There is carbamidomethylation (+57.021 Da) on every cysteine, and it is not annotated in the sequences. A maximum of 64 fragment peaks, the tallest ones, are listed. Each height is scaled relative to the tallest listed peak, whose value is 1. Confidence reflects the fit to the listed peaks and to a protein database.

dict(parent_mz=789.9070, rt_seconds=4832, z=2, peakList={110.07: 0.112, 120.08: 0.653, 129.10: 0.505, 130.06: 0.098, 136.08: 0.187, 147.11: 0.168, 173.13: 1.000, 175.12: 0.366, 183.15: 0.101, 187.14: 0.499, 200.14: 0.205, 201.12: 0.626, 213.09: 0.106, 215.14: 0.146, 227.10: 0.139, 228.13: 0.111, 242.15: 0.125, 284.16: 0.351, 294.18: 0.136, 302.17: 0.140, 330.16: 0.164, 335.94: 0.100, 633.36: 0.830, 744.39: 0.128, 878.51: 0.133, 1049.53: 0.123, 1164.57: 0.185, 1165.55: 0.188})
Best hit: SITLDTWEPELFK (99%)
Modifications: none
Calculated monoisotopic mass: 1577.7977 Da
Backbone bonds with an ion: 7 of 12
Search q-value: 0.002
Source protein: Uncharacterized protein (DPMN_130619, A0A9D4K1F3)
Observed mass: 1577.799 Da
Stretches of unproven order: S1-I2, T6-E8, P9-L11
Fragment matches:
147.11 y1
294.18 y2
633.36 y5
1049.53 y8
1164.57 y9
201.12 b2
302.17 b3
129.10 y1-H2O
284.16 b3-H2O
173.13 a2
187.14 int IT-CO
215.14 int IT
227.10 int EP
120.08 imm. F

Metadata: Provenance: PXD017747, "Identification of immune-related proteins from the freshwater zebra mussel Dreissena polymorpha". Origin (species): Dreissena polymorpha. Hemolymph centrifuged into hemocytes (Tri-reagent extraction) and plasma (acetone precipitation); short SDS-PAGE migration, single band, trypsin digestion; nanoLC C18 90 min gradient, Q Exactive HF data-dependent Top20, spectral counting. Digestion protease: trypsin. Instrument used: Q Exactive HF.